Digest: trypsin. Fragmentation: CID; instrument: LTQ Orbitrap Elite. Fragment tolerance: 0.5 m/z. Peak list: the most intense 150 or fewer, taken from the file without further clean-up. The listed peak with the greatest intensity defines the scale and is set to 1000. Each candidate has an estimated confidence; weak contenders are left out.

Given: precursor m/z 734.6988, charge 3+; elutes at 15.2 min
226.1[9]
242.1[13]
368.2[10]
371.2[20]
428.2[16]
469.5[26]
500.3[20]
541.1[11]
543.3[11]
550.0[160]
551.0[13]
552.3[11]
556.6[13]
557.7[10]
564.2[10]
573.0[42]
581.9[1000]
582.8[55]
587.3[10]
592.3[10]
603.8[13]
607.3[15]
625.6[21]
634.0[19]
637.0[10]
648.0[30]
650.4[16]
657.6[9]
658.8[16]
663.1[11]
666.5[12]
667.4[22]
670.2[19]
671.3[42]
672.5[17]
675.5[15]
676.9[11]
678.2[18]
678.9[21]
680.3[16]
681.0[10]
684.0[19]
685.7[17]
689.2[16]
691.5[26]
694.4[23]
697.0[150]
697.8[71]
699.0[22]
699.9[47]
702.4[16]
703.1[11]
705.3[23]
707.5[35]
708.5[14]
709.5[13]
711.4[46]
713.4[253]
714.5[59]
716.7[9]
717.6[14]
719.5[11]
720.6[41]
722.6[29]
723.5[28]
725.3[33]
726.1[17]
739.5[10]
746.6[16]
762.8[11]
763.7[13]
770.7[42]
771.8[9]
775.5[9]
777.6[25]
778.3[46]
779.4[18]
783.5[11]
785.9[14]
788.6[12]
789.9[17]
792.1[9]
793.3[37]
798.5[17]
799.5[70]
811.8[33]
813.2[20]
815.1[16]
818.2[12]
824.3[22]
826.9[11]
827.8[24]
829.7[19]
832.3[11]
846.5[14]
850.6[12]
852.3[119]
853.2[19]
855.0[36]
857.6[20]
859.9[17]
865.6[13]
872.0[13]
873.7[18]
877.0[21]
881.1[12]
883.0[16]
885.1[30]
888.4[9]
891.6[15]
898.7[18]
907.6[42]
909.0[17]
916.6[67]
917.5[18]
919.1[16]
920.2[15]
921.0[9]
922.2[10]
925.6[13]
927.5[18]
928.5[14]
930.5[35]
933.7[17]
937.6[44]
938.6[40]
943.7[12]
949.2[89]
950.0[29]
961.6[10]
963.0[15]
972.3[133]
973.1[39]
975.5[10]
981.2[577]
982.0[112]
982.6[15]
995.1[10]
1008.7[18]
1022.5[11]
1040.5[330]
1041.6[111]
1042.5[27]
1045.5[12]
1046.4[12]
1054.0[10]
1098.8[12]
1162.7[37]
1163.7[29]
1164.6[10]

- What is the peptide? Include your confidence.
  IKEEYDFDPKSDKM[+15.9949]ALTR (99%)

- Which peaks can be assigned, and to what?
  500.3 is b4, 581.9 is y10^2 or b14^3, 697.0 is y17^3, 770.7 is y13^2, 778.3 is b6, 779.4 is b6+i, 852.3 is y14^2, 916.6 is y15^2, 937.6 is y8, 972.3 is y16-H2O^2 or y16-NH3^2, 981.2 is y16^2, 1040.5 is b8, 1041.6 is b8+i, 1162.7 is y10, 1163.7 is y10+i

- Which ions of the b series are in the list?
  b4, b6 and b8.

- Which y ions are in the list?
  y8, y10, y13, y14, y15, y16 and y17.

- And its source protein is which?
  Chaperone protein DnaK (dnaK, Q4AAR4, Mesomycoplasma hyopneumoniae), residues 216 to 233.

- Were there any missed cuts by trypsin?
  The peptide has 3, after K2, K10 and K13.